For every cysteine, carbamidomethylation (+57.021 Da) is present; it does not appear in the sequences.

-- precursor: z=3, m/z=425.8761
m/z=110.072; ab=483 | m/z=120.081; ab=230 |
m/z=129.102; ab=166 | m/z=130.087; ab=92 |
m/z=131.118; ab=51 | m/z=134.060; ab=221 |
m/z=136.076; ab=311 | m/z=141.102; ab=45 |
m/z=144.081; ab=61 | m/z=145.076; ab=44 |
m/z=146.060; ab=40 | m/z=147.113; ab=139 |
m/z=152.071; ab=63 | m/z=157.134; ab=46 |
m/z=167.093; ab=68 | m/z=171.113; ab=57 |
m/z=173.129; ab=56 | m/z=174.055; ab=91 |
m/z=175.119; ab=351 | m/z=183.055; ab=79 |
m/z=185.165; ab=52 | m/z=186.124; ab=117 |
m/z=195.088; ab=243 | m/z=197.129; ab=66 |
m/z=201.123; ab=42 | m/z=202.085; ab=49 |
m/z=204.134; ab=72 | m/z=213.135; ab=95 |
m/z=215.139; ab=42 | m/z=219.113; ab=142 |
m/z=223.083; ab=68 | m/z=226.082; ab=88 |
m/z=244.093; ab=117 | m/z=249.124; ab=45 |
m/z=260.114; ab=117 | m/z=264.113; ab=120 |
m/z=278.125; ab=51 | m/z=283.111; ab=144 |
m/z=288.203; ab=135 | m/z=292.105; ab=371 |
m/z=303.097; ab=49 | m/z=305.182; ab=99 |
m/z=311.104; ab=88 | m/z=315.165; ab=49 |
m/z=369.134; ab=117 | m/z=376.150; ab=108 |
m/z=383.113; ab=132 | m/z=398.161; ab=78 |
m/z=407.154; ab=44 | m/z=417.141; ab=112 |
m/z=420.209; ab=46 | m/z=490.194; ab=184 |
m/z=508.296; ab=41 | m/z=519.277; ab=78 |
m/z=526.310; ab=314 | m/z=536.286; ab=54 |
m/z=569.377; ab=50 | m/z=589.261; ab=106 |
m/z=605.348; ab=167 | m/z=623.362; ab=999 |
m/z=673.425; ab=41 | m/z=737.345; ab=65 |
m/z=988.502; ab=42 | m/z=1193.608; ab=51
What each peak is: 175.12 y(1); 288.20 y(2); 213.14 y(3)^2; 526.31 y(4); 623.36 y(5); 311.10 b(2); 508.30 y(4)-18; 605.35 y(5)-18; 376.15 b(3)-64; 490.19 b(4)-64; 589.26 b(5)-64; 283.11 a(2); 407.15 int. YEN; 110.07 immonium H; 136.08 immonium Y
Best candidate: M[Oxidation]YENVPTHLR (99%)
Calculated monoisotopic mass: 1274.6078 Da; Mass error: -1.0 ppm; Share of listed intensity explained: 45%; Bond coverage: 6 of 9; Taxon: Spodoptera frugiperda; Order not shown by the fragments: M1-Y2, E3-V5

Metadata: Species in the dataset: Spodoptera frugiperda and Trichoplusia ni. Experimental condition: strain: Sf21; material: cells; extract: tryptic peptides, high pH reversed-phase prefractionated; method: MaxQuant Andromeda peak list, HCD FTMS. Protease used: trypsin. Fragment peaks have been charge-reduced to 1+ wherever their charge could be determined.